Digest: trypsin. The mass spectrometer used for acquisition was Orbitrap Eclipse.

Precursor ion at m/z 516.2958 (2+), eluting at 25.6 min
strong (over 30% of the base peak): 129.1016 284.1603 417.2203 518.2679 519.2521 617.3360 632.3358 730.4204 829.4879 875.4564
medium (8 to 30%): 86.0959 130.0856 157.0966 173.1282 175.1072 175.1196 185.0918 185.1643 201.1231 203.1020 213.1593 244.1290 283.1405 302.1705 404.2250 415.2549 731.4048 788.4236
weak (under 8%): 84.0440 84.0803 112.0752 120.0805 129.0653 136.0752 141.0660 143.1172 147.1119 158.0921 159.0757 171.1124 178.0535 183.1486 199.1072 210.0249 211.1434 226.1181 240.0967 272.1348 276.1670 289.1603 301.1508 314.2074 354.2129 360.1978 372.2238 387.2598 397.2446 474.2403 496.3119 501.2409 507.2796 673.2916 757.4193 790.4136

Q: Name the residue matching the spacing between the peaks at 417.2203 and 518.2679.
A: The peaks are 101.0476 apart, matching threonine (T) with residue mass 101.0477.

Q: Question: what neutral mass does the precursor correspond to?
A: 1030.577 Da, obtained as 2 × (m/z − 1.00728).

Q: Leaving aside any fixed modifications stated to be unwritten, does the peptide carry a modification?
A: The answer is no.

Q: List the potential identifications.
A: TTVLVTGAGGR, probability 99%

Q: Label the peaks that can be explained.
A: 86.0959 imm(L/I) | 129.0653 internal-GA | 141.0660 internal-TG-H2O | 158.0921 y1-NH3+ | 159.0757 internal-TG | 173.1282 internal-TV-CO | 175.1072 a2+ | 175.1196 y1+ | 185.0918 b2-H2O+ | 185.1643 internal-VL-CO | 201.1231 internal-TV | 203.1020 b2+ | 213.1593 internal-VL | 272.1348 y3-NH3+ | 284.1603 b3-H2O+ | 289.1603 y3+ | 302.1705 b3+ | 314.2074 internal-TVL | 360.1978 y4+ | 387.2598 a4+ | 397.2446 b4-H2O+ | 415.2549 b4+ | 417.2203 y5+ | 496.3119 b5-H2O+ | 501.2409 y6-NH3+ | 518.2679 y6+ | 617.3360 y7+ | 730.4204 y8+ | 829.4879 y9+

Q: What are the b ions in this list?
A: b2, b3 and b4.

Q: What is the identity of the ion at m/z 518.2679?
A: m/z: 518.2679 | Ion: y6+ | Description: the last 6 residues (TGAGGR), charge 1+

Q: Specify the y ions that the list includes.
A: y1, y3, y4, y5, y6, y7, y8 and y9.